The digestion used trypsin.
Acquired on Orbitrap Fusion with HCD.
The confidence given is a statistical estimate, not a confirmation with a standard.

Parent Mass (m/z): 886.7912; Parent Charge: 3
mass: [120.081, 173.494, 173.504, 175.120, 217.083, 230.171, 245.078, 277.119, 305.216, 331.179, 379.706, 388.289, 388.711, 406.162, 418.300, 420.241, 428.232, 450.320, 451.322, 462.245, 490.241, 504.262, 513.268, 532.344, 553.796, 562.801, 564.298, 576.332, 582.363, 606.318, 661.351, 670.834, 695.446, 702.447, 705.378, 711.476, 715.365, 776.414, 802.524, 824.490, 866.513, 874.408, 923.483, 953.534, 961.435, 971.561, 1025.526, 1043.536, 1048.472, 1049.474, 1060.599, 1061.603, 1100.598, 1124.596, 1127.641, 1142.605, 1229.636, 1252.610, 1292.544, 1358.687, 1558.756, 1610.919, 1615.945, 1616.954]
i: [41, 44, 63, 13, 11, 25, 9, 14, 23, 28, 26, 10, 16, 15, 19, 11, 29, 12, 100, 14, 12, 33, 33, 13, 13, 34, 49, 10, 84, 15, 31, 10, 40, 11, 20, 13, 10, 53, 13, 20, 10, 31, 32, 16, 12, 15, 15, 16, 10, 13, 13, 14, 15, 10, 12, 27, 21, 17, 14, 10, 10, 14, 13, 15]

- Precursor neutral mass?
  Multiplying (m/z − 1.00728) by 3 gives a neutral mass of 2657.352 Da.

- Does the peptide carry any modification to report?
  Yes, it carries a TMTpro tag on the N-terminus and a TMTpro tag on K19.

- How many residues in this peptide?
  The peptide has 19 residues.

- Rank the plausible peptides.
  [TMTpro]-DSGPPPSTVSEAEFEEIMK[TMTpro], 99%

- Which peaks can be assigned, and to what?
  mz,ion
120.081,Imm-F
305.216,cleaved tag
406.162,int EFE
420.241,b1
451.322,y1
564.298,b3
582.363,y2
606.318,y7-H2O^2
661.351,b4
695.446,y3
715.365,y9^2
824.490,y4
953.534,y5
1025.526,b8-H2O
1043.536,b8
1100.598,y6
1124.596,b9-H2O
1142.605,b9
1229.636,b10
1358.687,b11
1558.756,b13

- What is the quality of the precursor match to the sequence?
  Theoretical m/z 886.7870; mass error +4.7 ppm.

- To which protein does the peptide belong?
  Cleavage and polyadenylation specificity factor subunit 7 (Cpsf7, Q8BTV2), residues 324 to 342.

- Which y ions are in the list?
  y1, y2, y3, y4, y5, y6 and y9.

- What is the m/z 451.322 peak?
  The signal at m/z 451.322 is annotated y1: the last residue (K), charge 1+.